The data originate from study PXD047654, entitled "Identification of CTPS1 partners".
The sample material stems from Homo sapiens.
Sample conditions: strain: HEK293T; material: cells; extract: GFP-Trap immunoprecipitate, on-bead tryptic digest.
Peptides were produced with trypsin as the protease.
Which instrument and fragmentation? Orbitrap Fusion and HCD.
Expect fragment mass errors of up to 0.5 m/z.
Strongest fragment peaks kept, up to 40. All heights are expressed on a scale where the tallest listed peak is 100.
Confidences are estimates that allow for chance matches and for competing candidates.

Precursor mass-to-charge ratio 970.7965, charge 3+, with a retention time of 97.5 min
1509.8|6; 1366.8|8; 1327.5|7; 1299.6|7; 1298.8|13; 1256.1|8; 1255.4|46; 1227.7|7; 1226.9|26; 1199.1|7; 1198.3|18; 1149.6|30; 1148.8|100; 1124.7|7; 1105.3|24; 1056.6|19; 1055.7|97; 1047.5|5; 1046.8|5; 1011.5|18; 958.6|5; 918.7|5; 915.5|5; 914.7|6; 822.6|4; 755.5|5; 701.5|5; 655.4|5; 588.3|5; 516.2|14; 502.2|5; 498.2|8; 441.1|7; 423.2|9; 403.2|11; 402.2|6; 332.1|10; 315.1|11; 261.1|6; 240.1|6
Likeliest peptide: (ac)-ASGGSGGVSVPALWSEVNRYGQNGDFTR
Conf.: 0.90
Modifications: acetylation on the N-terminus | Chemical formula: C125H188N38O43 | Theoretical neutral mass: 2909.3692 Da | Error: -0.5 ppm | Share of listed intensity explained: 67% | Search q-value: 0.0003 | Species: Homo sapiens | Observed mass: 2909.368 Da | Order taken from the database: A1-G4, P11-L13, W14-D25, F26-R28
Interpreted peaks: 240.1 b3-H2O | 315.1 b4 | 402.2 b5 | 423.2 y3 | 441.1 b6-H2O | 498.2 b7-H2O | 516.2 b7 | 914.7 y15++ | 918.7 b19-H2O++ | 1055.7 y18++ | 1105.3 y19++ | 1148.8 y20++ | 1198.3 y21++ | 1226.9 y22++ | 1255.4 y23++ | 1298.8 y24++